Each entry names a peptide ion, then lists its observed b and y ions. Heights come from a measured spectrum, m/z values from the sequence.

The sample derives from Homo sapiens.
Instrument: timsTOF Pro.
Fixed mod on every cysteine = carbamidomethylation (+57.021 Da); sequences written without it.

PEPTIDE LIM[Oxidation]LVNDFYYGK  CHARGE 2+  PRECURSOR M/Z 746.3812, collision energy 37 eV
[367.198,423] [y3],
[374.211,999] [b3],
[487.295,657] [b4],
[530.261,477] [y4],
[586.363,360] [b5],
[677.329,522] [y5],
[792.356,90] [y6],
[906.399,765] [y7],
[962.502,378] [b8],
[1005.468,612] [y8],
[1118.552,432] [y9],
[1265.587,423] [y10]

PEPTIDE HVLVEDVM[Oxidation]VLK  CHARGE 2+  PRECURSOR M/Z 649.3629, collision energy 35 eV
[237.135,799] [b2],
[350.219,716] [b3],
[359.265,166] [y3],
[578.330,799] [b5],
[605.369,533] [y5],
[693.357,949] [b6],
[720.396,383] [y6],
[792.425,433] [b7],
[939.460,450] [b8],
[948.507,516] [y8],
[1061.591,999] [y9],
[1151.613,183] [b10]

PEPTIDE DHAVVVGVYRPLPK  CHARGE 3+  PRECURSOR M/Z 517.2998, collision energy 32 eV
[244.166,213] [y2],
[253.093,999] [b2],
[324.130,430] [b3],
[339.682,223] [b7(2+)],
[423.199,574] [b4],
[436.771,141] [y7(2+)],
[454.302,151] [y4],
[465.282,136] [y8(2+)],
[514.816,240] [y9(2+)],
[522.267,876] [b5],
[548.799,158] [b10(2+)],
[564.350,156] [y10(2+)],
[597.325,180] [b11(2+)],
[610.404,49] [y5],
[613.885,166] [y11(2+)],
[621.336,237] [b6],
[653.867,336] [b12(2+)],
[678.357,232] [b7],
[717.933,106] [y13(2+)],
[773.467,161] [y6],
[777.425,109] [b8],
[872.535,124] [y7],
[929.557,438] [y8],
[1028.625,247] [y9],
[1127.693,136] [y10]

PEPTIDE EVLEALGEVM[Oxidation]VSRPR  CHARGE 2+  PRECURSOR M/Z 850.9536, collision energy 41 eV
[229.118,865] [b2],
[272.172,779] [y2],
[342.202,755] [b3],
[428.273,512] [y3],
[471.245,999] [b4],
[515.305,573] [y4],
[542.282,621] [b5],
[614.373,524] [y5],
[655.366,560] [b6],
[712.388,560] [b7],
[841.430,573] [b8],
[860.477,487] [y7],
[1046.541,463] [y9],
[1230.662,658] [y11],
[1429.736,779] [b13]

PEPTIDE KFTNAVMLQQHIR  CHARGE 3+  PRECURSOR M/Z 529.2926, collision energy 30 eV
[288.203,481] [y2],
[396.707,537] [b7(2+)],
[397.735,999] [y6(2+)],
[425.262,416] [y3],
[463.255,324] [y7(2+)],
[491.261,240] [b4],
[517.279,453] [b9(2+)],
[553.320,833] [y4],
[562.298,379] [b5],
[661.367,102] [b6],
[681.379,694] [y5],
[729.388,416] [y12(2+)],
[792.407,305] [b7],
[794.463,426] [y6],
[925.504,407] [y7],
[1024.572,342] [y8],
[1033.550,574] [b9]

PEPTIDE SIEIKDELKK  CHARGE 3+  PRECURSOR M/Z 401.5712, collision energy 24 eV
[275.208,932] [y2],
[330.166,218] [b3],
[380.732,814] [y6(2+)],
[388.292,479] [y3],
[437.274,101] [y7(2+)],
[501.795,529] [y8(2+)],
[517.334,252] [y4],
[632.361,672] [y5],
[686.372,353] [b6],
[760.456,999] [y6],
[873.540,378] [y7]

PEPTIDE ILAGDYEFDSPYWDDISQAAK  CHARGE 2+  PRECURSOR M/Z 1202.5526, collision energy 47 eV
[470.261,423] [b5],
[504.278,411] [y5],
[617.362,317] [y6],
[633.324,787] [b6],
[732.389,494] [y7],
[762.367,270] [b7],
[847.416,999] [y8],
[909.435,529] [b8],
[1024.462,200] [b9],
[1033.495,623] [y9],
[1196.558,118] [y10],
[1293.611,270] [y11],
[1380.643,787] [y12],
[1495.670,717] [y13]

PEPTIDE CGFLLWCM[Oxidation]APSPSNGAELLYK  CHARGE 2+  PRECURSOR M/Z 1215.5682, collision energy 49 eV
[310.176,466] [y2],
[365.128,358] [b3],
[423.260,520] [y3],
[478.212,554] [b4],
[536.344,338] [y4],
[591.296,999] [b5],
[665.387,344] [y5],
[736.424,358] [y6],
[777.375,304] [b6],
[793.445,270] [y7],
[907.488,243] [y8],
[937.406,283] [b7],
[994.520,175] [y9],
[1084.441,304] [b8],
[1091.573,257] [y10],
[1155.478,405] [b9],
[1275.658,257] [y12],
[1339.563,405] [b11],
[1346.695,338] [y13],
[1493.730,203] [y14],
[1653.761,74] [y15]

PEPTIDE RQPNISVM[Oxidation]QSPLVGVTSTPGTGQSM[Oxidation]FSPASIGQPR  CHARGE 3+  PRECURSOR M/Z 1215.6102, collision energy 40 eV
[272.172,640] [y2],
[400.230,445] [y3],
[457.252,684] [y4],
[627.817,727] [b11(2+)],
[696.379,999] [b6],
[811.938,250] [b15(2+)],
[825.458,521] [y8],
[867.417,565] [y17(2+)],
[1157.573,119] [b10],
[1352.174,369] [y27(2+)],
[1425.692,912] [y28(2+)]

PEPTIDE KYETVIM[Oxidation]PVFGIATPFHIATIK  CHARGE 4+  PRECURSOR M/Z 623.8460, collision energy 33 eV
[260.197,280] [y2],
[292.166,94] [b2],
[361.245,208] [y3],
[367.708,146] [b6(2+)],
[415.250,374] [y7(2+)],
[421.208,202] [b3],
[432.282,205] [y4],
[441.225,514] [b7(2+)],
[463.777,267] [y8(2+)],
[514.300,283] [y9(2+)],
[522.256,283] [b4],
[539.286,33] [b9(2+)],
[545.366,312] [y5],
[549.819,225] [y10(2+)],
[612.820,172] [b10(2+)],
[621.324,625] [b5],
[634.872,254] [y12(2+)],
[682.425,221] [y6],
[708.406,299] [y13(2+)],
[733.392,176] [b13(2+)],
[734.408,999] [b6],
[757.940,169] [y14(2+)],
[806.466,104] [y15(2+)],
[829.493,94] [y7],
[881.444,316] [b7],
[926.546,378] [y8],
[1027.594,189] [y9],
[1077.565,124] [b9],
[1098.631,195] [y10],
[1211.715,185] [y11],
[1268.736,75] [y12]

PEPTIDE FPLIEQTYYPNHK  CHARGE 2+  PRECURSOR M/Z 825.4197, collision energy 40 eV
[245.128,431] [b2],
[284.172,416] [y2],
[358.213,815] [b3],
[471.297,448] [b4],
[495.267,999] [y4],
[600.339,304] [b5],
[658.331,280] [y5],
[728.398,368] [b6],
[821.394,671] [y6],
[829.445,200] [b7],
[922.442,80] [y7],
[992.509,320] [b8],
[1050.500,208] [y8],
[1155.572,176] [b9],
[1179.543,376] [y9],
[1292.627,224] [y10],
[1405.711,96] [y11]

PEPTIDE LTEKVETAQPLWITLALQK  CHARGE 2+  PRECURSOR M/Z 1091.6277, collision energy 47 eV
[388.255,999] [y3],
[459.293,888] [y4],
[472.277,787] [b4],
[571.345,585] [b5],
[572.377,222] [y5],
[673.424,616] [y6],
[700.388,585] [b6],
[786.508,454] [y7],
[801.435,696] [b7],
[872.472,535] [b8],
[972.588,293] [y8],
[1000.531,747] [b9],
[1085.672,242] [y9],
[1097.584,737] [b10],
[1182.724,343] [y10],
[1310.783,353] [y11],
[1396.747,121] [b12],
[1482.868,303] [y13],
[1611.911,212] [y14]